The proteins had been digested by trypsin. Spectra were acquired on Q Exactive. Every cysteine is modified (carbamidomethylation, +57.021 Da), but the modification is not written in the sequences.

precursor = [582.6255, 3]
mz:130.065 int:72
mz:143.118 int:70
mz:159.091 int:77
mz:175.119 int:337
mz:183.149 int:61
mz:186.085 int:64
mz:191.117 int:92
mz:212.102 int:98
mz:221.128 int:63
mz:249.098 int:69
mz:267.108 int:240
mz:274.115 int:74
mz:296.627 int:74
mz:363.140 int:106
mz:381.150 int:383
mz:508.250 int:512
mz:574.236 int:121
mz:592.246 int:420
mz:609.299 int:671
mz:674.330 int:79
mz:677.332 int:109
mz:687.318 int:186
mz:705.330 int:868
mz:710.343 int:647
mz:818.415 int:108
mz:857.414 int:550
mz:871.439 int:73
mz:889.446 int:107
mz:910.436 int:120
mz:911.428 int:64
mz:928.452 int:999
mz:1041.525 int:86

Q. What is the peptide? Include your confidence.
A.
  EHNPNLIAFTTGFER [0.99]

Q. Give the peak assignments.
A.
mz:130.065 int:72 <none>
mz:143.118 int:70 <none>
mz:159.091 int:77 <none>
mz:175.119 int:337 <y1>
mz:183.149 int:61 <none>
mz:186.085 int:64 <none>
mz:191.117 int:92 <none>
mz:212.102 int:98 <internal-NP>
mz:221.128 int:63 <none>
mz:249.098 int:69 <b2-H2O>
mz:267.108 int:240 <b2>
mz:274.115 int:74 <none>
mz:296.627 int:74 <b5++>
mz:363.140 int:106 <b3-H2O>
mz:381.150 int:383 <b3>
mz:508.250 int:512 <y4>
mz:574.236 int:121 <b5-H2O>
mz:592.246 int:420 <b5>
mz:609.299 int:671 <y5>
mz:674.330 int:79 <none>
mz:677.332 int:109 <a6>
mz:687.318 int:186 <b6-H2O>
mz:705.330 int:868 <b6>
mz:710.343 int:647 <y6>
mz:818.415 int:108 <b7>
mz:857.414 int:550 <y7>
mz:871.439 int:73 <b8-H2O>
mz:889.446 int:107 <b8>
mz:910.436 int:120 <y8-H2O>
mz:911.428 int:64 <y8-NH3>
mz:928.452 int:999 <y8>
mz:1041.525 int:86 <y9>

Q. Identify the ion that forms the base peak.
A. The m/z 928.452 peak is y8, meaning the last 8 residues (AFTTGFER), charge 1+.